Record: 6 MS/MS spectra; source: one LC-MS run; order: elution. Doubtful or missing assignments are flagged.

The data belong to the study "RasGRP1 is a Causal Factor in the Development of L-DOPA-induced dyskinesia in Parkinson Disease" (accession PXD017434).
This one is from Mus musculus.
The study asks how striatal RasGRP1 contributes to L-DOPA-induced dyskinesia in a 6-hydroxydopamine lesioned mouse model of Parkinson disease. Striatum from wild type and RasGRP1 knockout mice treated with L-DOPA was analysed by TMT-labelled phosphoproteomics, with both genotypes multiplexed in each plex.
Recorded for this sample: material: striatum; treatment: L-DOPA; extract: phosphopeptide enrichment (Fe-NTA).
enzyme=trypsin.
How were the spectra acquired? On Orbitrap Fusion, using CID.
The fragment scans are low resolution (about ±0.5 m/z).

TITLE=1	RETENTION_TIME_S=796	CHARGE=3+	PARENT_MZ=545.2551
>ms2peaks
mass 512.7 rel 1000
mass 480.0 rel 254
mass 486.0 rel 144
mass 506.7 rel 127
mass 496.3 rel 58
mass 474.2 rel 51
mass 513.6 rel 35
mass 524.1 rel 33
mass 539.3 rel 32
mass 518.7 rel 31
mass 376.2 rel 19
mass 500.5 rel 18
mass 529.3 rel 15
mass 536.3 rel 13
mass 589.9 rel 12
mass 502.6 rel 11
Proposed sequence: (+229.16)-RGSGS(+79.97)ES(+79.97)AHK(+229.16)
Probability: 50%
Also possible: (+229.16)-RGS(+79.97)GSES(+79.97)AHK(+229.16) (20%); (+229.16)-RGS(+79.97)GS(+79.97)ESAHK(+229.16) (15%); something else (15%)
The site of the modification is ambiguous.
Source protein: Regulator of G-protein signaling 7-binding protein (Rgs7bp, Q8BQP9)
Labelled peaks for the leading candidate:
* 512.7 = prec-H3PO4+++
* 496.3 = y(2)-NH3
* 524.1 = y(6)++
* 539.3 = prec-H2O+++

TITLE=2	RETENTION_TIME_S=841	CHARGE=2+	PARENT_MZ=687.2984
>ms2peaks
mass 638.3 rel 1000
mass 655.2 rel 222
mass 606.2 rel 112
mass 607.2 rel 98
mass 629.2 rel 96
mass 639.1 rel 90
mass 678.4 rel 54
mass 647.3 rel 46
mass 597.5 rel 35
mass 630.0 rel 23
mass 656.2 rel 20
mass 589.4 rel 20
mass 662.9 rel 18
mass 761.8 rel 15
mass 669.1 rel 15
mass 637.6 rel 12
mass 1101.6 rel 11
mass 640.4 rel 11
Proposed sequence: (+229.16)-S(+79.97)TVASC(+57.02)M(+15.99)HR
Probability: 50%
Also possible: (+229.16)-ST(+79.97)VASC(+57.02)M(+15.99)HR (20%); (+229.16)-STVAS(+79.97)C(+57.02)M(+15.99)HR (15%)
The site of the modification is ambiguous.
Source protein: Calcium/calmodulin-dependent protein kinase type II subunit alpha (Camk2a, P11798)
Labelled peaks for the leading candidate:
* 638.3 = prec-H3PO4++
* 678.4 = prec-H2O++
* 597.5 = b(3)
* 1101.6 = b(8)-H3PO4

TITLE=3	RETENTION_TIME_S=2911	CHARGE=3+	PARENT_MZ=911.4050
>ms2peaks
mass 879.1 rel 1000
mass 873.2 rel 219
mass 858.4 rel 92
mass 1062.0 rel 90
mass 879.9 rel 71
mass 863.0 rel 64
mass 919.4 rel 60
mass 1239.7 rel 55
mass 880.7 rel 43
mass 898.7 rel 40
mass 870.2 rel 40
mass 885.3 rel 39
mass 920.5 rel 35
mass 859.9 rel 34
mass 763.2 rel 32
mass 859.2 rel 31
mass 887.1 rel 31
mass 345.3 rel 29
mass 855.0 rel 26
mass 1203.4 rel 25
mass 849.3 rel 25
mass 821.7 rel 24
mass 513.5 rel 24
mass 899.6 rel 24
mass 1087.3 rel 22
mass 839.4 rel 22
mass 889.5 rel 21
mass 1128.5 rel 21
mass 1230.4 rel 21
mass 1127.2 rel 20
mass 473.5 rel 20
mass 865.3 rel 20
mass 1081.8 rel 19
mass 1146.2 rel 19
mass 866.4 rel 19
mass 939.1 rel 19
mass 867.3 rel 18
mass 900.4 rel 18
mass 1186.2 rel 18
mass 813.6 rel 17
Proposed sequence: (+229.16)-DSEGWDHAHGGGTGDTSRS(+79.97)PAGLR
Probability: 60%
Also possible: (+229.16)-DSEGWDHAHGGGTGDTS(+79.97)RSPAGLR (15%); (+229.16)-DSEGWDHAHGGGTGDT(+79.97)SRSPAGLR (5%); something else (20%)
The site of the modification is ambiguous.
Source protein: Rabphilin-3A (Rph3a, P47708)
Labelled peaks for the leading candidate:
* 879.1 = prec-H3PO4+++
* 858.4 = y(18)-H3PO4++
* 919.4 = b(6)
* 920.5 = b(6) 13C
* 855.0 = b(15)++
* 513.5 = y(5)

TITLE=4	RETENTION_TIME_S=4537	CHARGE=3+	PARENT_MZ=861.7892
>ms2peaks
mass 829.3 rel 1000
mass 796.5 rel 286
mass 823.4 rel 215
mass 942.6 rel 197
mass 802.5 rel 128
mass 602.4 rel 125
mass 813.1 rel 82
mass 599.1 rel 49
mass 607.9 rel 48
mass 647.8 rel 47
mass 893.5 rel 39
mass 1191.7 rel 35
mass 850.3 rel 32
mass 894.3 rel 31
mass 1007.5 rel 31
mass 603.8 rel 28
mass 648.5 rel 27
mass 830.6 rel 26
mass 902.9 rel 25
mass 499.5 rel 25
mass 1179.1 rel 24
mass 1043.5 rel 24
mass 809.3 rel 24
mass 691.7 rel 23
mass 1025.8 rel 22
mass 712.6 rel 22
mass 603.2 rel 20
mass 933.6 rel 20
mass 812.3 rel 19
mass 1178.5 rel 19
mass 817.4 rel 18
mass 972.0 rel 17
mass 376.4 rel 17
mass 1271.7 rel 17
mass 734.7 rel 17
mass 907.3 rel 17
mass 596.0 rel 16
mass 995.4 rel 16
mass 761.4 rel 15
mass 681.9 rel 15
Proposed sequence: (+229.16)-RLPSSPASPS(+79.97)PK(+229.16)GT(+79.97)PEK(+229.16)
Probability: 40%
Also possible: (+229.16)-RLPSS(+79.97)PASPSPK(+229.16)GT(+79.97)PEK(+229.16) (20%); (+229.16)-RLPSSPAS(+79.97)PSPK(+229.16)GT(+79.97)PEK(+229.16) (10%); (+229.16)-RLPS(+79.97)SPASPSPK(+229.16)GT(+79.97)PEK(+229.16) (10%); something else (20%)
The site of the modification is ambiguous.
Labelled peaks for the leading candidate:
* 829.3 = prec-H3PO4+++
* 942.6 = b(14)-H3PO4++ or y(13)-NH3++
* 602.4 = y(3)
* 599.1 = y(7)-H3PO4++
* 1191.7 = b(10)-H3PO4
* 499.5 = b(2)
* 1025.8 = b(8)

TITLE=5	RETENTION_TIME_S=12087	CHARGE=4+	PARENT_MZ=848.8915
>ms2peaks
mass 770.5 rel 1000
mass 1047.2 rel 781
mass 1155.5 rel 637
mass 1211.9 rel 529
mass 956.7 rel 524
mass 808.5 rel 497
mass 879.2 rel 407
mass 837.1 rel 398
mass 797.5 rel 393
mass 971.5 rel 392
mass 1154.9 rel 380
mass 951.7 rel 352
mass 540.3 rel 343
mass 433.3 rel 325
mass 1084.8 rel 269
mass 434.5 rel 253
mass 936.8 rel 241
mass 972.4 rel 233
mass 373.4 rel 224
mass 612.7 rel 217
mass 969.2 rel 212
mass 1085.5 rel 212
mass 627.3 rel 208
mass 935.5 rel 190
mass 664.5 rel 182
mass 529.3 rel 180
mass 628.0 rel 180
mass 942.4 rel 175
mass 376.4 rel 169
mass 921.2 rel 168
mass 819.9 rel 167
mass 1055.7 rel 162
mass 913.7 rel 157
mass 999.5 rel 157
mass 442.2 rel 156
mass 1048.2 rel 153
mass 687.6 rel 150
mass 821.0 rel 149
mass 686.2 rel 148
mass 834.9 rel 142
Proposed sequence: (+229.16)-SSLFPFEDAFLDDSHGDQALSSGLSS(+79.97)PTR
Probability: 80%
Also possible: (+229.16)-SSLFPFEDAFLDDSHGDQALSSGLS(+79.97)SPTR (5%); something else (15%)
The site of the modification is ambiguous.
Source protein: Cytoplasmic polyadenylation element-binding protein 3 (Cpeb3, Q7TN99)
Labelled peaks for the leading candidate:
* 1211.9 = b(20)++
* 797.5 = y(7)
* 971.5 = y(9)
* 1154.9 = b(19)++
* 540.3 = y(4)
* 1084.8 = y(10)
* 972.4 = y(9) 13C
* 373.4 = y(3)
* 1085.5 = y(20)++
* 627.3 = y(5)
* 664.5 = b(4)
* 529.3 = y(5)-H3PO4 or y(11)-H3PO4++
* 376.4 = a(2)
* 1055.7 = b(17)++
* 442.2 = y(4)-H3PO4
* 686.2 = b(10)++

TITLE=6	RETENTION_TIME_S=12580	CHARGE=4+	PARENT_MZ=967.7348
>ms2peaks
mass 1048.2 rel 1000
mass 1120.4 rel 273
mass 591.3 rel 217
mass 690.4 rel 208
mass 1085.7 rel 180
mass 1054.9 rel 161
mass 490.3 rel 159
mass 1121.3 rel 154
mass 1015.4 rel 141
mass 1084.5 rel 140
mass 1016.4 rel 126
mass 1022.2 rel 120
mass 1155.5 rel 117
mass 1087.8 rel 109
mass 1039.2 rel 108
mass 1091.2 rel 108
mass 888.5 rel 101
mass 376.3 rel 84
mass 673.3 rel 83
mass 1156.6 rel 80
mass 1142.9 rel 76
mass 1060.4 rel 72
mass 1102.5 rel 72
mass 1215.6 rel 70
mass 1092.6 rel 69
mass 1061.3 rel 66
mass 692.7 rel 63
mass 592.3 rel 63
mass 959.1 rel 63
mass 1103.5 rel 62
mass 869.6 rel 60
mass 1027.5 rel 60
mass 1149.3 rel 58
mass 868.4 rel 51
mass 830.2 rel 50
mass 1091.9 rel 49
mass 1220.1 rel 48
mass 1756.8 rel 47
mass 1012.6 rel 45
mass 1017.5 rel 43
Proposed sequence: (+229.16)-LQS(+79.97)TEFSPSGSEAGSPGLQIYPYEMLVVTNK(+229.16)
Probability: 55%
Also possible: (+229.16)-LQST(+79.97)EFSPSGSEAGSPGLQIYPYEMLVVTNK(+229.16) (25%); something else (20%)
The site of the modification is ambiguous.
Source protein: Isoform 2 of Dematin (Dmtn, Q9WV69-2)
Labelled peaks for the leading candidate:
* 591.3 = y(3)
* 690.4 = y(4)
* 1085.7 = b(19)++
* 490.3 = y(2)
* 1015.4 = b(6)
* 1084.5 = b(7)-H2O
* 1155.5 = y(19)++
* 1091.2 = y(17)++
* 376.3 = y(1)
* 673.3 = y(4)-NH3
* 1102.5 = b(7)
* 592.3 = y(3) 13C
* 1103.5 = b(7) 13C
* 868.4 = b(5)
* 1220.1 = y(20)++
* 1756.8 = b(15)-H2O
* 1012.6 = b(18)-H2O++